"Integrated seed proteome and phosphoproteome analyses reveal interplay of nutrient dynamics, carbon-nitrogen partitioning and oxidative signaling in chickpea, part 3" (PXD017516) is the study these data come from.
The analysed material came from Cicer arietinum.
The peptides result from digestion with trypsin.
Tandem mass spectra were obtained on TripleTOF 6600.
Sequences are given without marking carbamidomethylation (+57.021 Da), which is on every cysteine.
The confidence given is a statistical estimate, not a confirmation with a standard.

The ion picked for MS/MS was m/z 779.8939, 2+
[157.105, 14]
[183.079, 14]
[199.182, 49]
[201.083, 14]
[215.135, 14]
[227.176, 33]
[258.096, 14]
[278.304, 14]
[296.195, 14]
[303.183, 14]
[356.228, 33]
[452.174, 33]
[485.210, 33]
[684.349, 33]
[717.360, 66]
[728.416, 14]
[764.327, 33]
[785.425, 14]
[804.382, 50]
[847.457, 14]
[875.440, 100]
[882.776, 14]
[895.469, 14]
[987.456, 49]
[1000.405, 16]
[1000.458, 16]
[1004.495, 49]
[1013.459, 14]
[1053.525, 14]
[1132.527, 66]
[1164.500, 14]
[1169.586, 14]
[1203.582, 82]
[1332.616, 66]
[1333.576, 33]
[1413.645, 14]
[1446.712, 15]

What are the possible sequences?
ILEAQEASAQNTQR (confidence 99%)

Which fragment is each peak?
m/z 303.183: y2
m/z 717.360: y6
m/z 804.382: y7
m/z 875.440: y8
m/z 1004.495: y9
m/z 1132.527: y10
m/z 1203.582: y11
m/z 1332.616: y12
m/z 227.176: b2
m/z 684.349: b6
m/z 987.456: y9-NH3
m/z 895.469: b9-H2O
m/z 199.182: a2